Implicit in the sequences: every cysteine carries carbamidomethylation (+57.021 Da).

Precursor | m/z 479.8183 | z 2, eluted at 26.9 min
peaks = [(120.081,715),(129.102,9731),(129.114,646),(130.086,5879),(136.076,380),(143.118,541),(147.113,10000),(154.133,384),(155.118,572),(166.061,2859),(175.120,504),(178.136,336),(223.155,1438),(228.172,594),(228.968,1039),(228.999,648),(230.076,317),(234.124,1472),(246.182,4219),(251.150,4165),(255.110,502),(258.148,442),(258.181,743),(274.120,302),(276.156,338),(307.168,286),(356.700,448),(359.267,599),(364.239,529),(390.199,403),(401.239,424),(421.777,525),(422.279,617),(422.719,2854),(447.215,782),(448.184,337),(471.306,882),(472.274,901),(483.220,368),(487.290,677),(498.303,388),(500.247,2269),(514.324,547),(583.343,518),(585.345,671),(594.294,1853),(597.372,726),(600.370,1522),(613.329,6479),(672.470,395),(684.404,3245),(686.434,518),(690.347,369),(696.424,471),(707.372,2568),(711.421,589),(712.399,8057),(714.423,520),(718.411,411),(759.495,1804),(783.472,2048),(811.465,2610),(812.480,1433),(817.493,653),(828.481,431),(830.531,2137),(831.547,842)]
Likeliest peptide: KASSLILVK (moderate, 80%); alternatively KASSIILVK (very weak, 20%)
Precursor neutral mass: 957.622 Da
Annotation (top candidate): 129.102 y1-H2O, 130.086 y1-NH3, 147.113 y1, 228.172 y2-H2O, 246.182 y2, 359.267 y3, 401.239 int. SSLI, 471.306 prec-NH3++, 487.290 b5, 583.343 b6-NH3, 600.370 b6, 672.470 y6, 696.424 b7-NH3, 759.495 y7, 830.531 y8

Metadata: Experimental condition: organism: Metallosphaera javensis; material: whole cells; treatment: none (host monoculture). Digestion enzyme: trypsin. MS instrument: Orbitrap Exploris 480 | fragmentation: HCD.